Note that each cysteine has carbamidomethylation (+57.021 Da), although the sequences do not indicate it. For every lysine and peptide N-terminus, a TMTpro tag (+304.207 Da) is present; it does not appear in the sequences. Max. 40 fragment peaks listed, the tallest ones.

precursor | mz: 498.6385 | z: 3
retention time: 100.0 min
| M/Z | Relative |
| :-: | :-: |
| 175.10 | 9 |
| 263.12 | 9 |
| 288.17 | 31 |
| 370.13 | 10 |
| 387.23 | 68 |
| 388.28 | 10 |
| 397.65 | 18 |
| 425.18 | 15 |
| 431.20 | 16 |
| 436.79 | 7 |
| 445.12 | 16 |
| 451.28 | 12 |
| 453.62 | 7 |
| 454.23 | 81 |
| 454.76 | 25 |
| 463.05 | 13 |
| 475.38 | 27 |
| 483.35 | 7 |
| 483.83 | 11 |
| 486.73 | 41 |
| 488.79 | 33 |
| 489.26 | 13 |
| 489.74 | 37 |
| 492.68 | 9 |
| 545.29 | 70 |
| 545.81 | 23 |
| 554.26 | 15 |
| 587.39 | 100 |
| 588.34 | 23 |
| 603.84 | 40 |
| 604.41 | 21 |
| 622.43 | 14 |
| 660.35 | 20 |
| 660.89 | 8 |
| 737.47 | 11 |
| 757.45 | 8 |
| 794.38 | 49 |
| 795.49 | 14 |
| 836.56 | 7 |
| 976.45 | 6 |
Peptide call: AVFDGLSLVLR 99%
Mods: only the fixed ones
Monoisotopic mass: 1492.8938 Da
Error: -0.1 ppm
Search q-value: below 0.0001
Source protein: Xylulose kinase (KY5_0774c, A0A291Q2G2)
Residues the ladder does not order: A1-V2, S7-L8
Peaks accounted for:
m/z 175.10: y1
m/z 288.17: y2
m/z 387.23: y3
m/z 587.39: y5
m/z 757.45: y7
m/z 436.79: y8++
m/z 475.38: b2
m/z 622.43: b3
m/z 737.47: b4
m/z 794.38: b5
m/z 397.65: b5++
m/z 454.23: b6++
m/z 554.26: b8++
m/z 603.84: b9++
m/z 660.35: b10++
m/z 483.35: y4-NH3
m/z 976.45: b7-H2O
m/z 488.79: b7-H2O++
m/z 545.29: b8-H2O++
m/z 492.68: prec-H2O+++
m/z 388.28: y3 isotope
m/z 588.34: y5 isotope
m/z 795.49: b5 isotope

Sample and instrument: The material is from Streptomyces formicae. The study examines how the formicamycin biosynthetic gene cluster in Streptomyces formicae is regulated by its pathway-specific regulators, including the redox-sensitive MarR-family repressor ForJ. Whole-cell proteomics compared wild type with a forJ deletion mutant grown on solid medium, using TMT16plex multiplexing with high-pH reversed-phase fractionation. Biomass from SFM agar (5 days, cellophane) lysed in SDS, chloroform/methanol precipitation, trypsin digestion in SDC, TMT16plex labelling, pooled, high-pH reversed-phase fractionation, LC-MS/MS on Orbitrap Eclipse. Protease used: trypsin. Spectra were recorded on Orbitrap Eclipse using CID fragmentation. MS2 resolution: low (0.5 m/z tolerance).